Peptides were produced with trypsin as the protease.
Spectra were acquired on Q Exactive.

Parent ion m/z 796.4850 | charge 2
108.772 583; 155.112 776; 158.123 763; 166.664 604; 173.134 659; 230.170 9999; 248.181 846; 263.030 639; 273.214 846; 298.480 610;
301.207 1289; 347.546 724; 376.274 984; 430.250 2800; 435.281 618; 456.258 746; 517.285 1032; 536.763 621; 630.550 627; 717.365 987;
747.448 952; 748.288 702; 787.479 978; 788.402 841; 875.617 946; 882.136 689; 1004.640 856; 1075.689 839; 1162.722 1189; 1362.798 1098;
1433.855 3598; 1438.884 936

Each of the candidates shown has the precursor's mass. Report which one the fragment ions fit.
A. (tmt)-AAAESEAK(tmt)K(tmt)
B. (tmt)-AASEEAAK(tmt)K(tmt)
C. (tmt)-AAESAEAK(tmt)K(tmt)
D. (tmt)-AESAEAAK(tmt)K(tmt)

Option D, (tmt)-AESAEAAK(tmt)K(tmt). Count the b and y ions that match: 3 for A, 6 for B, 4 for C and 10 for D.

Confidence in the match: 99%
Fragment assignments:
- y1, 376.27
- y4, 875.62
- y5, 1004.64
- y6, 1075.69
- y7, 1162.72
- b1, 301.21
- b2, 430.25
- b3, 517.29
- b5, 717.37
- b6, 788.40
- a1, 273.21
- prec-H2O²⁺, 787.48
- whole tag, 230.17